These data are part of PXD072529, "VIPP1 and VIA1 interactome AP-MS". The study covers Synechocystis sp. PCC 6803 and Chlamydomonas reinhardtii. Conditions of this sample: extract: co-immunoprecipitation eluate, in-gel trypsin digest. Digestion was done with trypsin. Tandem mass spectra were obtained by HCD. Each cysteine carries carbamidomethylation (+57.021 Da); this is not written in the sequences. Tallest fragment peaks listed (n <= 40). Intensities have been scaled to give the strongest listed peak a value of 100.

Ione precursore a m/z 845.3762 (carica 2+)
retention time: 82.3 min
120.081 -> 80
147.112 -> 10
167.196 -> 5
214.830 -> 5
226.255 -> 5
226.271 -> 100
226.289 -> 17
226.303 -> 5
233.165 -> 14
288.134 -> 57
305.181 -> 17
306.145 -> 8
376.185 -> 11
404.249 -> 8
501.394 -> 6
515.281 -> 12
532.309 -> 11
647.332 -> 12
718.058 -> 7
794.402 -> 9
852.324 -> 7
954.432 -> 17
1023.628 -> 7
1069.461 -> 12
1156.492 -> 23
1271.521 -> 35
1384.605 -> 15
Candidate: GTFLDSDCFDQVGTK - 99%
Mods: only the fixed ones; Elemental formula: C72H108N18O27S; Theoretical neutral mass: 1688.7352 Da; Mass error: +1.6 ppm; Bond coverage: 11 of 14; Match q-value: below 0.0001; Protein match: Calcium/calmodulin-dependent protein kinase II association-domain domain-containing protein (CHLRE_16g661750v5, A0A2K3CTJ7); Observed mass: 1688.738 Da; Residues the ladder does not order: G1-F3, G13-T14
Fragment ions:
120.081 -> 80 [immonium F]
147.112 -> 10 [y1]
167.196 -> 5 [none]
214.830 -> 5 [none]
226.255 -> 5 [none]
226.271 -> 100 [none]
226.289 -> 17 [none]
226.303 -> 5 [none]
233.165 -> 14 [none]
288.134 -> 57 [b3-H2O]
305.181 -> 17 [y3]
306.145 -> 8 [b3]
376.185 -> 11 [int(FLD)]
404.249 -> 8 [y4]
501.394 -> 6 [none]
515.281 -> 12 [y5-NH3]
532.309 -> 11 [y5]
647.332 -> 12 [y6]
718.058 -> 7 [none]
794.402 -> 9 [y7]
852.324 -> 7 [none]
954.432 -> 17 [y8]
1023.628 -> 7 [none]
1069.461 -> 12 [y9]
1156.492 -> 23 [y10]
1271.521 -> 35 [y11]
1384.605 -> 15 [y12]